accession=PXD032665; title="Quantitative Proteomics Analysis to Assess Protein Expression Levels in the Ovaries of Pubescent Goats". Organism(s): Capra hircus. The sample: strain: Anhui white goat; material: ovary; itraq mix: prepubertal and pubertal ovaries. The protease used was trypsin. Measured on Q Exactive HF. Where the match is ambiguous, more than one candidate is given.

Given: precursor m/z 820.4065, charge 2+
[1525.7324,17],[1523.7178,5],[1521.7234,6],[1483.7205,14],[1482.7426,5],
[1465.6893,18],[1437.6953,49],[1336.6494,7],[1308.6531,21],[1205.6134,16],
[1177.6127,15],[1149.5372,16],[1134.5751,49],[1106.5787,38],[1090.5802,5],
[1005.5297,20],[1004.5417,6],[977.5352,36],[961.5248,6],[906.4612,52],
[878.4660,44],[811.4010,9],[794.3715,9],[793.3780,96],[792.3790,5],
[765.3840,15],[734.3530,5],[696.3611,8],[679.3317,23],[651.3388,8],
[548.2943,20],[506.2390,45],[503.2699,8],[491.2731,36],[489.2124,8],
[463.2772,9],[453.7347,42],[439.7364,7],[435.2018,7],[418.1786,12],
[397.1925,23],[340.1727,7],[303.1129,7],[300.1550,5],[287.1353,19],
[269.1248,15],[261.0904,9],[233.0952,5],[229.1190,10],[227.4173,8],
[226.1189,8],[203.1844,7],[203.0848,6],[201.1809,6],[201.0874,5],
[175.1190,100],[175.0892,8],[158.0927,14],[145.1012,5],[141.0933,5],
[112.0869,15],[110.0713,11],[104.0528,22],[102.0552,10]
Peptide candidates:
1) [iTRAQ8plex]-E[Carbamidomethyl]GMNIVEAMER, probable, 90%
Modifications: an iTRAQ 8-plex tag on the N-terminus and carbamidomethylation on E1
Elemental formula: C60[13C]7H114N19[15N]O23S2
Mass error: -1.7 ppm
Share of listed intensity explained: 79%
Bond coverage: 10 of 10
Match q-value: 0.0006
Neutral mass: 1638.798 Da
Residues the ladder does not order: none
Fragment ions: Imm-E at 102.0552, Imm-M at 104.0528, Imm-R-17 at 112.0869, y(1)-17 at 158.0927, internal AM-28 at 175.0892, y(1) at 175.1190, internal EA at 201.0874, internal AM at 203.0848, internal VE at 229.1190, internal ME-28 at 233.0952, internal ME at 261.0904, y(2)-17 at 287.1353, internal VEA at 300.1550, internal GMN at 303.1129, y(3)-17 at 418.1786, y(3) at 435.2018, a(1) at 463.2772, y(4)-17 at 489.2124, b(1) at 491.2731, y(4) at 506.2390, b(2) at 548.2943, a(3) at 651.3388, b(3) at 679.3317, y(6) at 734.3530, a(4) at 765.3840, b(4) at 793.3780, prec-18^2 at 811.4010, a(5) at 878.4660, b(5) at 906.4612, a(6) at 977.5352, b(6) at 1005.5297, a(7) at 1106.5787, b(7) at 1134.5751, y(10) at 1149.5372, a(8) at 1177.6127, b(8) at 1205.6134, a(9) at 1308.6531, b(9) at 1336.6494, a(10) at 1437.6953, b(10) at 1465.6893